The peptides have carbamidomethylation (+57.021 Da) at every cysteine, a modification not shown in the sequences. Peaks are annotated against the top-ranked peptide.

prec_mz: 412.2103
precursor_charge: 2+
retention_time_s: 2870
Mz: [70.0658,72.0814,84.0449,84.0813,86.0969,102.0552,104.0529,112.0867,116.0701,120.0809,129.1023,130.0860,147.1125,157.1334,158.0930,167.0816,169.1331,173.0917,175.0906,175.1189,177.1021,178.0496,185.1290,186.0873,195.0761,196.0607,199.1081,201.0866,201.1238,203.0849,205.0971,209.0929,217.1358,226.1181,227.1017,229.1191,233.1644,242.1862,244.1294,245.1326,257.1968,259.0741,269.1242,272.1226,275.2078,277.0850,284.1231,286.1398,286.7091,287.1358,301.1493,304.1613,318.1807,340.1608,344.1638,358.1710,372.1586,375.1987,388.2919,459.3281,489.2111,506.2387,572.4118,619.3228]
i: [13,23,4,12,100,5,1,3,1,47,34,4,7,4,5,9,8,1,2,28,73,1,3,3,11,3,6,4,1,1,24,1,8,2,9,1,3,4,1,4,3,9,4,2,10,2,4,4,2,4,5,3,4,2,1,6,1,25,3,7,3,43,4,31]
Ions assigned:
175.1189: y1
304.1613: y2
375.1987: y3
506.2387: y4
619.3228: y5
205.0971: b2
318.1807: b3
158.0930: y1-17
287.1358: y2-17
358.1710: y3-17
489.2111: y4-17
177.1021: a2
173.0917: int AE-28
175.0906: int MA-28
201.0866: int AE
203.0849: int MA
217.1358: int LM-28
245.1326: int LM
84.0449: immonium E-18
86.0969: immonium L/I
102.0552: immonium E
104.0529: immonium M
112.0867: immonium R-17
120.0809: immonium F
Candidates, best first:
1. GFLMAER (95%)
Mods: none; Chemical formula: C36H58N10O10S; Calculated mass: 822.4058 Da; Precursor error: +0.3 ppm; Explained intensity: 66%; Backbone bonds with an ion: 5 of 6; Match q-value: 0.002

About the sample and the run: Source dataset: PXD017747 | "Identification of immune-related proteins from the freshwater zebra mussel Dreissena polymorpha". The sample was taken from Dreissena polymorpha. Peptides were generated by digestion with trypsin. Tandem mass spectra were obtained on Q Exactive HF.